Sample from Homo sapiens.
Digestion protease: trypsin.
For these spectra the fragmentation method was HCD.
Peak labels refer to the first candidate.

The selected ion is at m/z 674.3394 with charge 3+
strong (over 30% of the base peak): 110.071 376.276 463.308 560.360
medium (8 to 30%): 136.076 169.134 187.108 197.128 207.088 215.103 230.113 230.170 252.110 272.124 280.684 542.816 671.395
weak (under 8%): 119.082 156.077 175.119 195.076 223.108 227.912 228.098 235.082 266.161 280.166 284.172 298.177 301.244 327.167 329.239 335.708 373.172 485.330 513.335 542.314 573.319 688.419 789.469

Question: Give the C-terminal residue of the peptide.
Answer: Lysine, symbol K.

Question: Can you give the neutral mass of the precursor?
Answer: Computed: 2019.996 Da. Method: (m/z − 1.00728) × 3.

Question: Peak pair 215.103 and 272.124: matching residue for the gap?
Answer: Gap: 57.021 | Match: glycine (G) | Residue mass: 57.021

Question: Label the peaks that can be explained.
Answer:
m/z 376.28: y1+
m/z 463.31: y2+
m/z 560.36: y3+
m/z 280.68: y3++
m/z 688.42: y4+
m/z 789.47: y5+
m/z 215.10: b2+
m/z 272.12: b3+
m/z 373.17: b4+
m/z 671.40: y4-NH3+
m/z 335.71: y4-H2O++
m/z 187.11: a2+
m/z 169.13: int PV-CO
m/z 197.13: int PV
m/z 230.11: int TQ
m/z 280.17: int TPV-H2O
m/z 298.18: int TPV
m/z 327.17: int TQP
m/z 230.17: intact tag

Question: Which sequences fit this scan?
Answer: VDGTPVTQGM[+15.9949]ETTQPSK[+229.1629]
Assignment confidence: 98%